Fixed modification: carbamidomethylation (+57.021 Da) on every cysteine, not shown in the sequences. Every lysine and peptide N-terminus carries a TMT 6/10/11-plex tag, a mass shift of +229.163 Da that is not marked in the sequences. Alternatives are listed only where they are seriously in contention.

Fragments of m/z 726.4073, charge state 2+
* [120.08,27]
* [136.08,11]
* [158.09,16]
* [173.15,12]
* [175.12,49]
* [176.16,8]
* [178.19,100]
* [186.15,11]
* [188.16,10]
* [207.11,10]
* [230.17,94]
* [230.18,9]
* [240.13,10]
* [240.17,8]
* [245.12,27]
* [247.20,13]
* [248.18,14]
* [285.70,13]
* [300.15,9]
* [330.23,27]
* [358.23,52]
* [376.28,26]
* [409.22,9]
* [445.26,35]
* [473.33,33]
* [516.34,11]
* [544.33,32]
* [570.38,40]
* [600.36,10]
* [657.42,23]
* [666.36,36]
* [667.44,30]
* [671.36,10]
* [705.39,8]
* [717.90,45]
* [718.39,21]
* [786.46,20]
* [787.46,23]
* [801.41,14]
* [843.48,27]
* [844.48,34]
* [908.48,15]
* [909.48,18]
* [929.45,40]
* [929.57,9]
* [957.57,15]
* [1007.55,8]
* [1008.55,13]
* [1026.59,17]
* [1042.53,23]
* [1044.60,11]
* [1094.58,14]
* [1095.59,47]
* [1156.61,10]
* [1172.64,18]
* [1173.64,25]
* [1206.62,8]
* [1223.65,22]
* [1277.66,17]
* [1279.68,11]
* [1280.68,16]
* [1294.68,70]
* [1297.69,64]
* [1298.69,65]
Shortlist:
- QSVLEGLSFSR, probability 99%
Mass error: +1.2 ppm
Bond coverage: 8 of 10
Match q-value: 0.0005
What each peak is:
mz,ion
120.08,Imm-F
158.09,y1-NH3
175.12,y1
230.17,cleaved tag
245.12,y2-NH3
300.15,int(LEG)
330.23,a1
358.23,b1
409.22,y3
445.26,b2
516.34,a3
544.33,b3
657.42,b4
666.36,y6
786.46,b5
843.48,b6
908.48,y8
909.48,y8 M+1
1007.55,y9
1094.58,y10
1173.64,b9-NH3

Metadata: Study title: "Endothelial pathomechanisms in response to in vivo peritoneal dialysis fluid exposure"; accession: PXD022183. Sample origin: Homo sapiens. The study examines how exposure to conventional glucose-based peritoneal dialysis fluid changes the proteome of peritoneal vascular endothelium. Omental arterioles were micro-dissected from biopsies of children on peritoneal dialysis and of age-matched controls with normal renal function, then compared by TMT multiplexed proteomics; a parallel in vitro endothelial cell model tested dialysis fluid with and without alanyl-glutamine. The digestion used trypsin. The measurements used Q Exactive as the mass spectrometer and HCD for fragmentation.